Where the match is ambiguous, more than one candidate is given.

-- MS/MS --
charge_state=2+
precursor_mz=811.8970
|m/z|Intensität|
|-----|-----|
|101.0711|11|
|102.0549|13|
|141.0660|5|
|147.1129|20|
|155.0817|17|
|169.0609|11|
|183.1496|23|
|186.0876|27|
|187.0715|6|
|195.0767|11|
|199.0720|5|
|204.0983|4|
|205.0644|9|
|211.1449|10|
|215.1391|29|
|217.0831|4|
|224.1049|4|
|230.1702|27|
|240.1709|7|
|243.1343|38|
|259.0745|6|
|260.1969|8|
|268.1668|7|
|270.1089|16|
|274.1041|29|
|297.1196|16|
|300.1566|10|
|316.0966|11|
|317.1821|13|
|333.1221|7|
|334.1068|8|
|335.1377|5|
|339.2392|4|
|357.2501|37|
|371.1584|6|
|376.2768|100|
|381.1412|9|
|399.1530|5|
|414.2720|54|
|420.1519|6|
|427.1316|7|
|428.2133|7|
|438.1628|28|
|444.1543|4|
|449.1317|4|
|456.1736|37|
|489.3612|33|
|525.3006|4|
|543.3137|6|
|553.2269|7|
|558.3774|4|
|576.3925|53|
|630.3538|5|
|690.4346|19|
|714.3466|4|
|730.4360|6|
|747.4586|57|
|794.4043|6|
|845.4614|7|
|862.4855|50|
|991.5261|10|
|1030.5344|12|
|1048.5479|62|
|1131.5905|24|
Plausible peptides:
#1 LEGQM[+15.9949]GEDGNSIK[+229.1629]: secure, 99%
Modified residues: oxidation on M5 and a TMT 6/10/11-plex tag on K13
Molecular formula: C63[13C]4H112N17[15N]O26S
Monoisotopic mass: 1621.7820 Da
Cleavages seen: 11 of 12
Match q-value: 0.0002
Precursor neutral mass: 1621.779 Da
Order taken from the database: L1-E2
Ion assignments:
ion	m/z
y1	376.2768
y8	1048.5479
y5	747.4586
y3	576.3925
y6	862.4855
b2	243.1343
y2	489.3612
a2	215.1391
whole tag	230.1702
int. GQ	186.0876
y9-CH4SO	1131.5905
y4	690.4346
imm. E	102.0549
y8-H2O	1030.5344
int. M[+15.9949]GE-H2O	316.0966
imm. Q	101.0711
int. EG-H2O	169.0609
b3	300.1566
y7	991.5261
int. M[+15.9949]G	205.0644
int. M[+15.9949]GE	334.1068
int. GQM[+15.9949]	333.1221
y6-NH3	845.4614
b4	428.2133
y5-NH3	730.4360
int. EG	187.0715
int. M[+15.9949]GED	449.1317
y3-H2O	558.3774

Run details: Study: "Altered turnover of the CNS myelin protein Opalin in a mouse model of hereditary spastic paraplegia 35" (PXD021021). This sample is of Mus musculus origin. The study asks how loss of fatty acid 2-hydroxylase (FA2H), the cause of spastic paraplegia 35, changes the protein make-up of central nervous system myelin. Brain myelin from wild-type and FA2H knockout mice aged 6, 13 and 17 months was compared by TMT-labelled quantitative proteomics. The sample: material: brain myelin; mixed conditions: wild type and FA2H knockout at 6, 13 and 17 months. Proteins were digested with trypsin. Measured on LTQ Orbitrap Velos. Fragment m/z values are singly charged equivalents where a charge could be assigned, and as recorded otherwise.